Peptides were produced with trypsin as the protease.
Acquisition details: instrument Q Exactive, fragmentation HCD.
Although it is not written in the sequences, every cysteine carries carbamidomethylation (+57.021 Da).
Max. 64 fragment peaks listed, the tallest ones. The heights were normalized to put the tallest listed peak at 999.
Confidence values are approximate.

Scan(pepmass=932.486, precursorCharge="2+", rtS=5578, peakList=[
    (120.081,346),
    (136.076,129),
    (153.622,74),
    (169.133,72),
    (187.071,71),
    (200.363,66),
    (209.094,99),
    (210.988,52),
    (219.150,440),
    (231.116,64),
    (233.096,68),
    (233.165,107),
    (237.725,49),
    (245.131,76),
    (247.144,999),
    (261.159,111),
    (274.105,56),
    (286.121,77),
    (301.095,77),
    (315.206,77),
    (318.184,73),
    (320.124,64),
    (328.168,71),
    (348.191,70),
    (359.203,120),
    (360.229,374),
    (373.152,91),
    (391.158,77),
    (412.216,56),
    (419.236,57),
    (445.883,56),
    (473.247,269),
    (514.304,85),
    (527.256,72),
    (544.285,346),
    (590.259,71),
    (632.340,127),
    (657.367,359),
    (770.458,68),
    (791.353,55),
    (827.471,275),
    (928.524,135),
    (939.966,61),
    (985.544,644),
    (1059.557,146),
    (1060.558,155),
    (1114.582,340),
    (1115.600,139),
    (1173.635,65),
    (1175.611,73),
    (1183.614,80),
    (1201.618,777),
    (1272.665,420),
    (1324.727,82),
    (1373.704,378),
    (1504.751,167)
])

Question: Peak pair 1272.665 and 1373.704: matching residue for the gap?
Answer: Taking the difference yields 101.039, in agreement with threonine (T), residue mass 101.048.

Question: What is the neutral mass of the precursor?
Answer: A neutral mass of 1862.957 Da follows from (m/z − 1.00728) × 2.

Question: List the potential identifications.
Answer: VFIMTASEGTGIIAGGPSR
Confidence: secure

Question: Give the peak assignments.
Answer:
120.081 → Imm-F
187.071 → internal-EG
219.150 → a2
233.096 → internal-MT
233.165 → internal-FI-CO
245.131 → internal-IM
247.144 → b2
261.159 → internal-FI
274.105 → internal-SEG
359.203 → y3
360.229 → b3
473.247 → y5
527.256 → y6-NH3
544.285 → y6
657.367 → y7
770.458 → y8
827.471 → y9
928.524 → y10
985.544 → y11
1114.582 → y12
1183.614 → y13-H2O
1201.618 → y13
1272.665 → y14
1373.704 → y15
1504.751 → y16